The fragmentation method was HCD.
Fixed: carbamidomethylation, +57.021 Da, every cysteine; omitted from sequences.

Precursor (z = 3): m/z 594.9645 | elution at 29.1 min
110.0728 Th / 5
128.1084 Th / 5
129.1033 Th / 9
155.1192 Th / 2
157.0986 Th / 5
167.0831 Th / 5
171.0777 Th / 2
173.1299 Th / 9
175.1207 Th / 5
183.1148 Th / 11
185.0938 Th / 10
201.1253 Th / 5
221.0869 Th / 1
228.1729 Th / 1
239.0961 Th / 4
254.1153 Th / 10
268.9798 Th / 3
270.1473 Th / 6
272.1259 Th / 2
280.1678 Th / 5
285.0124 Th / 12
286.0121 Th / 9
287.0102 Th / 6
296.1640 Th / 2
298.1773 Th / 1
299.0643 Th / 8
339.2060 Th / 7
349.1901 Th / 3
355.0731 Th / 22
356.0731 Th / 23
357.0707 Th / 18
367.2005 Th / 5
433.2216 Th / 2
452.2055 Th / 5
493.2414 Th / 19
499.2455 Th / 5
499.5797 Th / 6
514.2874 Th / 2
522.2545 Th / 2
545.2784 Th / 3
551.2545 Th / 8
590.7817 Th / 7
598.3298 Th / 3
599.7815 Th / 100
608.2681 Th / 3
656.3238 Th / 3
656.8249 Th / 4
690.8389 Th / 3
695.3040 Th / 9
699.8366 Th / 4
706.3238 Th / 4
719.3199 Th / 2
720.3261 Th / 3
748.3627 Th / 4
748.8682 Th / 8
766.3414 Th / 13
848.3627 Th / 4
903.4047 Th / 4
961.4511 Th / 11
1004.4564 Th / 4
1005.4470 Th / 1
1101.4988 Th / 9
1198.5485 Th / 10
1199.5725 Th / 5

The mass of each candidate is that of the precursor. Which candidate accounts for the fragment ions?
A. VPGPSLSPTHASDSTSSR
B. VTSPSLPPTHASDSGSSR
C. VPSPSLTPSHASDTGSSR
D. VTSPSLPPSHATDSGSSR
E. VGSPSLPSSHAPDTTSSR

Option B.

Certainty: 99%
Peak identities: 110.0728 (immonium H), 157.0986 (int SP-CO), 167.0831 (int SP-H2O), 173.1299 (a2), 175.1207 (y1), 183.1148 (b2-H2O), 185.0938 (int SP), 201.1253 (b2), 254.1153 (int SPS-H2O), 270.1473 (b3-H2O), 272.1259 (int SPS), 280.1678 (int PSL-H2O), 296.1640 (int PPT), 298.1773 (int PSL), 349.1901 (y3), 367.2005 (b4-H2O), 433.2216 (int PPTH), 452.2055 (y9 2+), 493.2414 (y5), 499.2455 (y15 3+), 499.5797 (y15 3+ isotope), 551.2545 (y11 2+), 590.7817 (y12-H2O 2+), 599.7815 (y12 2+), 608.2681 (y6), 656.3238 (y13 2+), 656.8249 (y13 2+ isotope), 690.8389 (y14-H2O 2+), 695.3040 (y7), 699.8366 (y14 2+), 748.3627 (y15 2+), 766.3414 (y8), 903.4047 (y9), 1004.4564 (y10), 1101.4988 (y11), 1198.5485 (y12)